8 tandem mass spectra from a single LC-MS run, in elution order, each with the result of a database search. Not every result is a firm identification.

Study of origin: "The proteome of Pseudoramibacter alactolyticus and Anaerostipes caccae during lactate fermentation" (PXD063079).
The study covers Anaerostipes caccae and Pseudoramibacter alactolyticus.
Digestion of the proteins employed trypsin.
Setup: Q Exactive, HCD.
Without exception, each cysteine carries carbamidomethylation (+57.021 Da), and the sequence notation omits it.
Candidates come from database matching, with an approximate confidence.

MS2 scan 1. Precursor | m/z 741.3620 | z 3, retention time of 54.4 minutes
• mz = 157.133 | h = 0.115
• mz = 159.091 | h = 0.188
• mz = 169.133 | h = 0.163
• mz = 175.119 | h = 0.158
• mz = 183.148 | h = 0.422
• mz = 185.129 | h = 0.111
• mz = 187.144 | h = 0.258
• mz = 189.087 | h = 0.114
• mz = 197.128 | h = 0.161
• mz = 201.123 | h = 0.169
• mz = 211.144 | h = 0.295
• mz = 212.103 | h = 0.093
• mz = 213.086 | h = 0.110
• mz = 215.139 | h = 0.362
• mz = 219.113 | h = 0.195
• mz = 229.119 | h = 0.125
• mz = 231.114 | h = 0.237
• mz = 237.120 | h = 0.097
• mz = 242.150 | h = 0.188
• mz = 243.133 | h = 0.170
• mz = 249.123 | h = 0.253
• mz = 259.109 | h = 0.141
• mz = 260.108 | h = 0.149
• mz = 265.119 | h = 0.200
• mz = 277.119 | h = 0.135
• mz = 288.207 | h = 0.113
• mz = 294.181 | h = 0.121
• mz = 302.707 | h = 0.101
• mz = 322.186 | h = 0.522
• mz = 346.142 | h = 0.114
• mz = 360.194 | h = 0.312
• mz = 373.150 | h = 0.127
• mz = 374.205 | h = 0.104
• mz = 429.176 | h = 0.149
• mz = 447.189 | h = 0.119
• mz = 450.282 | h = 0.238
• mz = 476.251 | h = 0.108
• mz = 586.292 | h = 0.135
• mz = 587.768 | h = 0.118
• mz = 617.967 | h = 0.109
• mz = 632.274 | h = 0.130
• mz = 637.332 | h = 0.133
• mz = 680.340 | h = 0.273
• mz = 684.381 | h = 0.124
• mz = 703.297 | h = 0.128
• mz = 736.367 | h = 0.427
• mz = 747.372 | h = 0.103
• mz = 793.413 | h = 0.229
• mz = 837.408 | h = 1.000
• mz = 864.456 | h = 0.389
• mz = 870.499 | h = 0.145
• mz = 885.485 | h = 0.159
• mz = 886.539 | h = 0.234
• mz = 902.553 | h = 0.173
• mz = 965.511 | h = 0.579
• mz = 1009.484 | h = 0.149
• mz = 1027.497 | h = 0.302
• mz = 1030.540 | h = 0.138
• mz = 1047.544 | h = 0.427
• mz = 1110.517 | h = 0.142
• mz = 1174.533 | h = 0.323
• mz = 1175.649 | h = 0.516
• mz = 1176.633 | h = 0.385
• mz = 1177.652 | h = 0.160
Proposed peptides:
1. KLTYMQFDM(+15.99)PLTAIDDFR selected as M+1: 0.80
2. LTYM(+15.99)QFDMPLTAIDDFRK selected as M+1: 0.10
The fragments do not clearly separate these candidates.
Ions assigned for the leading candidate: 175.119 -> y1, 322.186 -> y2, 219.113 -> y3^2, 736.367 -> y6, 837.408 -> y7, 1047.544 -> y9, 637.332 -> b5, 1027.497 -> b8, 1174.533 -> b9, 587.768 -> b9^2, 1030.540 -> y9-NH3, 747.372 -> b6-H2O, 1009.484 -> b8-H2O

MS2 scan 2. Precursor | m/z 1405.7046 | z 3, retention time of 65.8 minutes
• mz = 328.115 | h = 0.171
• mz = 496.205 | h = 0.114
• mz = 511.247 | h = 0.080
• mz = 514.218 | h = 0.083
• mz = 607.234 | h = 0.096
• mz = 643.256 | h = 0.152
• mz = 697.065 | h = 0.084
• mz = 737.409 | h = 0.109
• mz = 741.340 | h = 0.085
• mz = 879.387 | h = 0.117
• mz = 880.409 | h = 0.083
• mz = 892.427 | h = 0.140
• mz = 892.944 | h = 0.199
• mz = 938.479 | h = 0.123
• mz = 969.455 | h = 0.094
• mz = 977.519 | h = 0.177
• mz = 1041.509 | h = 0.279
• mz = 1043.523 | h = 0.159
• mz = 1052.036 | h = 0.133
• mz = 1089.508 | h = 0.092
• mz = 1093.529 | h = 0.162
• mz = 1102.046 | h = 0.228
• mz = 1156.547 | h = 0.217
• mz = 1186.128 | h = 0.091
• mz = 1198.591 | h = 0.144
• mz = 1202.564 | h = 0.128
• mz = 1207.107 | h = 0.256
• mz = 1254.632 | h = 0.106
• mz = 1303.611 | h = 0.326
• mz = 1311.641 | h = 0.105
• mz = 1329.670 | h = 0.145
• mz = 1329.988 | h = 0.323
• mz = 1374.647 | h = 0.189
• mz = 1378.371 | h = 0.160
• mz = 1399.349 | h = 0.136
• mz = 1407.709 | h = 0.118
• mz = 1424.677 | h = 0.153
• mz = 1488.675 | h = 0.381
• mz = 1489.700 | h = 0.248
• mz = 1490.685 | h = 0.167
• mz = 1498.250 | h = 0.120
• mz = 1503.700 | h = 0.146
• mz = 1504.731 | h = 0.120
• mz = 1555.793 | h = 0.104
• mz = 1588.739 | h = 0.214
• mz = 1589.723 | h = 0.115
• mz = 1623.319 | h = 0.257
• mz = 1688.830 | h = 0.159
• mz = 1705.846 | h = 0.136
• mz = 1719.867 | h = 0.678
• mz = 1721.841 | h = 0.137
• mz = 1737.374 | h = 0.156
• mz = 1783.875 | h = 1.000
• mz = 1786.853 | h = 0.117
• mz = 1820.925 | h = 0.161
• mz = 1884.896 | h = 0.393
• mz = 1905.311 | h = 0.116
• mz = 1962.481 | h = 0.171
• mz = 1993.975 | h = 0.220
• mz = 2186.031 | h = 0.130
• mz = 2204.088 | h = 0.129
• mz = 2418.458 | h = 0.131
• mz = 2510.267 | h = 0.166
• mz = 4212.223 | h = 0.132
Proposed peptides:
1. QVPDDSVEVHLTAEGKPDLAN(+0.98)ITPVVNAFDTYALEM(+15.99)AAR selected as M+1: 0.85
Ions assigned: 1041.509 -> y9, 1156.547 -> y10, 1303.611 -> y11, 1374.647 -> y12, 1488.675 -> y13, 1783.875 -> y16, 892.427 -> y16^2, 1884.896 -> y17, 1498.250 -> y28^2, 1623.319 -> y30^2, 1737.374 -> y32^2, 1993.975 -> y37^2, 741.340 -> b7, 969.455 -> b9, 1705.846 -> b16, 1424.677 -> y13-CH4SO, 1719.867 -> y16-CH4SO, 1820.925 -> y17-CH4SO, 1202.564 -> b11-NH3, 1503.700 -> b14-NH3, 1688.830 -> b16-NH3, 892.944 -> b17-H2O^2, 1207.107 -> b23-H2O^2, 2510.267 -> b24-H2O, 1399.349 -> precursor-H2O^3, 328.115 -> internal-PDD, 514.218 -> internal-PDDSV, 643.256 -> internal-PDDSVE

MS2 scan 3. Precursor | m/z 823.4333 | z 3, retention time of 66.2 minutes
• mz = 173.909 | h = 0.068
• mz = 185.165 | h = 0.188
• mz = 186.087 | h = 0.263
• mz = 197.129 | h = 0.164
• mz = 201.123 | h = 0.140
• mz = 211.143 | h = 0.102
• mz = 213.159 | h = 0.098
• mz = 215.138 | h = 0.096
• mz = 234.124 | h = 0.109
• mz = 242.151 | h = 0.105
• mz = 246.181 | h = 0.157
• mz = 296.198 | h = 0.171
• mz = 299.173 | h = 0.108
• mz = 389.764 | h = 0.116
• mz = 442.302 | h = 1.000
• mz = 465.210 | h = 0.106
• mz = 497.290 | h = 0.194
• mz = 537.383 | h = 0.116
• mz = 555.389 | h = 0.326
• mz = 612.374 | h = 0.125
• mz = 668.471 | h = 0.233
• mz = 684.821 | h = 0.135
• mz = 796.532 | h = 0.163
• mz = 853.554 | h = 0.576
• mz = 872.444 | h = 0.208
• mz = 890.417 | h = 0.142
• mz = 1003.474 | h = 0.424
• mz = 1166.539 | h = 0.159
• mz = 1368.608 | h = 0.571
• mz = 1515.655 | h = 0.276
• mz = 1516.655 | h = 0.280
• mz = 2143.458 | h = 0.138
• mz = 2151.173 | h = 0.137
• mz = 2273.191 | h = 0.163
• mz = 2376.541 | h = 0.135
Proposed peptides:
1. LVFHPDYMYSDFVGQILPVVK selected as M+1: 0.99
Ions assigned: 246.181 -> y2, 442.302 -> y4, 555.389 -> y5, 668.471 -> y6, 796.532 -> y7, 853.554 -> y8, 213.159 -> b2, 497.290 -> b4, 872.444 -> b7, 1003.474 -> b8, 1166.539 -> b9, 1368.608 -> b11, 1515.655 -> b12, 185.165 -> a2, 186.087 -> internal-GQ, 197.129 -> internal-PV, 211.143 -> internal-LP, 242.151 -> internal-QI, 296.198 -> internal-PVV, 299.173 -> internal-GQI, 1516.655 -> b12 isotope

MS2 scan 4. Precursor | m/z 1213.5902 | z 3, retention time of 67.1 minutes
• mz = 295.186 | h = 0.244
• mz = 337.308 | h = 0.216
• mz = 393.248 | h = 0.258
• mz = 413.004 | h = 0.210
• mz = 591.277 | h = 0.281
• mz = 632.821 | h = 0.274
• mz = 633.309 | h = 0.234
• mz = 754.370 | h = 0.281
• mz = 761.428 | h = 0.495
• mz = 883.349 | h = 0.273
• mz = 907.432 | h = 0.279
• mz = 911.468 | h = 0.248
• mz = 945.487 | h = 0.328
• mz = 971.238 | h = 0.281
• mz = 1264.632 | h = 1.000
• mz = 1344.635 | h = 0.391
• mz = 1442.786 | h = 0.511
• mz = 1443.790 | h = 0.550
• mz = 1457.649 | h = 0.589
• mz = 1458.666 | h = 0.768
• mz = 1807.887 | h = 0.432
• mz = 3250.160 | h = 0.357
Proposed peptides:
1. YRGFDEDFLTVN(+0.98)PYLGSDGILPFIDVCKEEK selected as M+1: 0.60
Ions assigned: 907.432 -> y7, 1264.632 -> y10, 632.821 -> y10^2, 1458.666 -> b12

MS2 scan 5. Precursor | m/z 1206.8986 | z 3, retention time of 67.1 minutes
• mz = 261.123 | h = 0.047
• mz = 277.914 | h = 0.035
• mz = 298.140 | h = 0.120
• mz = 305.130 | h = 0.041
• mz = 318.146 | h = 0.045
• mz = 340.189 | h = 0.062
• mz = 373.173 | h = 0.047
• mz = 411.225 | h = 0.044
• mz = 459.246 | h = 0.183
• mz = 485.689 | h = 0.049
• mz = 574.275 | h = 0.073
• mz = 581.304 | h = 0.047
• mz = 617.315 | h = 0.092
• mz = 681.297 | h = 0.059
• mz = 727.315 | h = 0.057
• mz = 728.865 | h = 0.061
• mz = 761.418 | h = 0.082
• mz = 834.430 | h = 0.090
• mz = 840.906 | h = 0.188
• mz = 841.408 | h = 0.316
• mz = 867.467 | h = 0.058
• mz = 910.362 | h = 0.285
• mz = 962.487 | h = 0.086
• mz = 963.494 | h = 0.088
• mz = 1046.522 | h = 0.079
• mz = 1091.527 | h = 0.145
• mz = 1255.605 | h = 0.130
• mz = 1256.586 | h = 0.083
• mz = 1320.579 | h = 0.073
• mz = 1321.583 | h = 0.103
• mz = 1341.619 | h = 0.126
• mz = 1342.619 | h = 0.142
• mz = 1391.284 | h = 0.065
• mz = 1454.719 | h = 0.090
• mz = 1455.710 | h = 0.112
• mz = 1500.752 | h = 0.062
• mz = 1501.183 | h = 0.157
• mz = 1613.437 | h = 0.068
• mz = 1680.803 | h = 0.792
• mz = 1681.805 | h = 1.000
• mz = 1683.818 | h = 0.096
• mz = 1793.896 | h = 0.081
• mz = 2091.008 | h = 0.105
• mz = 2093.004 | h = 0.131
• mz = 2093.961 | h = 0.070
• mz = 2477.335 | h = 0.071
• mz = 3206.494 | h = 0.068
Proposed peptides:
1. SLLSDTPYGFESGGDPEAIPELSYEQFLDFHR selected as M+2: 0.90
Ions assigned: 459.246 -> y3, 574.275 -> y4, 834.430 -> y6, 962.487 -> y7, 1091.527 -> y8, 1341.619 -> y10, 1454.719 -> y11, 1680.803 -> y13, 840.906 -> y13^2, 1793.896 -> y14, 2091.008 -> y17, 617.315 -> b6, 298.140 -> internal-PEA, 318.146 -> internal-PYG, 340.189 -> internal-IPE, 411.225 -> internal-PEAI, 841.408 -> y13^2 isotope, 963.494 -> y7 isotope, 1342.619 -> y10 isotope, 1681.805 -> y13 isotope

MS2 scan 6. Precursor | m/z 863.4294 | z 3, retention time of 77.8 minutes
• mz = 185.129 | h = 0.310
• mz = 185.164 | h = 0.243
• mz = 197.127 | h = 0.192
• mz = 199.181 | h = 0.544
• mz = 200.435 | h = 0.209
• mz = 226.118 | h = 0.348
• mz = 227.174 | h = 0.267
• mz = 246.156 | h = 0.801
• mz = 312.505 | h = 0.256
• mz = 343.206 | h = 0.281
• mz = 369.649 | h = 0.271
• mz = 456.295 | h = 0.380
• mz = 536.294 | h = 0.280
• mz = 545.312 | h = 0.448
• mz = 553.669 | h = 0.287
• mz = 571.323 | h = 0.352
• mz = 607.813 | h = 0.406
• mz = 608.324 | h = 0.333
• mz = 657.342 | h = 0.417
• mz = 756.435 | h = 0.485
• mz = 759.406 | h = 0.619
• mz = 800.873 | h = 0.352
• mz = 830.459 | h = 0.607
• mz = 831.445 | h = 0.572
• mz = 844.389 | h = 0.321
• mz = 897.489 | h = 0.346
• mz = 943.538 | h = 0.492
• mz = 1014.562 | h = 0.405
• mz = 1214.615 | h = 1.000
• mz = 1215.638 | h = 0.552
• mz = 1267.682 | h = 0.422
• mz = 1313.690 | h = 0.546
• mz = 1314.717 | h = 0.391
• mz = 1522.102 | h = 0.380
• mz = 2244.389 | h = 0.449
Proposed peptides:
1. LADGEDVQNELIESMLADVALDAR selected as M+1: 0.60
Ions assigned: 246.156 -> y2, 545.312 -> y5, 759.406 -> y7, 830.459 -> y8, 943.538 -> y9, 185.129 -> b2

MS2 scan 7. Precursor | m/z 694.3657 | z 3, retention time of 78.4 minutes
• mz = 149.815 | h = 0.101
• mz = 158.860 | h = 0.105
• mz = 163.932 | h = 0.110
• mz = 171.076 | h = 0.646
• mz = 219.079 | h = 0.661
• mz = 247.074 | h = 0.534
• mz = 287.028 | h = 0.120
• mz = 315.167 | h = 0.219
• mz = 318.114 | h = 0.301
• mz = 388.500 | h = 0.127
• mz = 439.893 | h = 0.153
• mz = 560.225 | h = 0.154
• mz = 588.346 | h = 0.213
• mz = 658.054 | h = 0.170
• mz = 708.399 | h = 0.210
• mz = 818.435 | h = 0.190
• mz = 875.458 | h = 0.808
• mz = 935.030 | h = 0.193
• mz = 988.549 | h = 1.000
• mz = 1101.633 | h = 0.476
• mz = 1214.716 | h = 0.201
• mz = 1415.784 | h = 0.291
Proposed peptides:
1. DMASFLSNLLLGTEGDIKR selected as M+1: 0.99
Ions assigned: 588.346 -> y5, 818.435 -> y7, 875.458 -> y8, 988.549 -> y9, 1101.633 -> y10, 1214.716 -> y11, 1415.784 -> y13, 708.399 -> y13^2, 247.074 -> b2, 318.114 -> b3, 219.079 -> a2, 315.167 -> internal-LSN

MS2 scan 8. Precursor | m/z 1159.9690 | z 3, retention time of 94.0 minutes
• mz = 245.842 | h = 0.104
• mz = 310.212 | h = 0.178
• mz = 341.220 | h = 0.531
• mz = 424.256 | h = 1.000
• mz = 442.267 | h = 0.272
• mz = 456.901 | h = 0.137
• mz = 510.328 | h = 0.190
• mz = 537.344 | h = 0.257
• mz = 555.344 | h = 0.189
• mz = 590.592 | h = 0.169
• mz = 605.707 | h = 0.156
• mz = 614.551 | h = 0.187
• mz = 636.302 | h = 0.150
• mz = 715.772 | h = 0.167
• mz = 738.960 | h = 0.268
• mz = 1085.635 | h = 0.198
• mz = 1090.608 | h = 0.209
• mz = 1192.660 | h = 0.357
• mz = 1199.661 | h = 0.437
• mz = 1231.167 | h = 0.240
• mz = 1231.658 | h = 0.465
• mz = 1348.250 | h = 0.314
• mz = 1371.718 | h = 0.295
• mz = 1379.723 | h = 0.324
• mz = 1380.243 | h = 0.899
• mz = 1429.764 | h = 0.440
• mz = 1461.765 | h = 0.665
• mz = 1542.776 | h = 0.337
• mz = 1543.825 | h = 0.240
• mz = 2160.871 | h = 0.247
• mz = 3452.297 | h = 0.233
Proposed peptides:
1. NLLTIYPTVPVFYEVLADHVTPIQ(+0.98)VFM(+15.99)ALR selected as M+1: 0.30
2. NLLTIYPTVPVFYEVLADHVTPIQVFM(+15.99)ALR selected as M+2: 0.25
The extra dalton could be deamidation or an isotope peak.
Ions assigned for the leading candidate: 1192.660 -> y10, 1231.658 -> y21^2, 1380.243 -> y24^2, 1461.765 -> y25^2, 341.220 -> b3, 442.267 -> b4, 555.344 -> b5, 1371.718 -> y24-NH3^2, 1429.764 -> y25-CH4SO^2, 424.256 -> b4-H2O, 537.344 -> b5-H2O, 636.302 -> internal-PVFYE